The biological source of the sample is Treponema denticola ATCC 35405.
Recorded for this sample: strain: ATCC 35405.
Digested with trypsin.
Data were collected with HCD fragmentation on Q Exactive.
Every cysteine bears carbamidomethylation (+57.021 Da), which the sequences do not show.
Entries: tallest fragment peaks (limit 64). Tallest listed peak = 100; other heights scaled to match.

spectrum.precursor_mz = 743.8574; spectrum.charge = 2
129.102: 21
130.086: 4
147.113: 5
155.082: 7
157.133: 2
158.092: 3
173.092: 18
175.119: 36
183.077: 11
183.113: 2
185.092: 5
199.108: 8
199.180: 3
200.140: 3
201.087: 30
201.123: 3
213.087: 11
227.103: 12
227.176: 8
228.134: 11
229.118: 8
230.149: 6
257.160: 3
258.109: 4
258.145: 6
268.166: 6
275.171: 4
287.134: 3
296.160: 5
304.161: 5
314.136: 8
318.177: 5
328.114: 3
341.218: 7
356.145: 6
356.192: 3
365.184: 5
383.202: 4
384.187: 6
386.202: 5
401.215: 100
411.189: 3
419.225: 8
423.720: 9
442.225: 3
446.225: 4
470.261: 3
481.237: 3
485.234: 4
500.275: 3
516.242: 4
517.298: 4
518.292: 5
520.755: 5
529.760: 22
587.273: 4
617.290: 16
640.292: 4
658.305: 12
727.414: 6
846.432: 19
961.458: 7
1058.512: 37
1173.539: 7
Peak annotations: 175.12 = y1, 304.16 = y2, 401.22 = y3, 516.24 = y4, 617.29 = y5, 846.43 = y7, 423.72 = y7^2, 961.46 = y8, 481.24 = y8^2, 1058.51 = y9, 529.76 = y9^2, 1173.54 = y10, 587.27 = y10^2, 201.09 = b2, 158.09 = y1-NH3, 287.13 = y2-NH3, 383.20 = y3-H2O, 384.19 = y3-NH3, 520.76 = y9-H2O^2, 183.08 = b2-H2O, 296.16 = b3-H2O, 411.19 = b4-H2O, 173.09 = a2, 185.09 = int DP-CO, 199.11 = int PE-CO, 201.12 = int ID-CO, 213.09 = int DP, 227.10 = int PE, 229.12 = int ID, 230.15 = int TK, 314.14 = int PDT, 328.11 = int DPD, 446.23 = int DTKT, 658.31 = int PDTKTD
Candidates, best first:
* EAIDPDTKTDPER, probability 99%
Formula: C61H99N17O26
Matched intensity: 73%
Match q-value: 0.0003
From protein: Uncharacterized protein (TDE_0025, Q73RR0)
Protein positions: 75-87
Observed mass: 1485.700 Da
Residues whose order the peaks leave open: E1-A2, T7-K8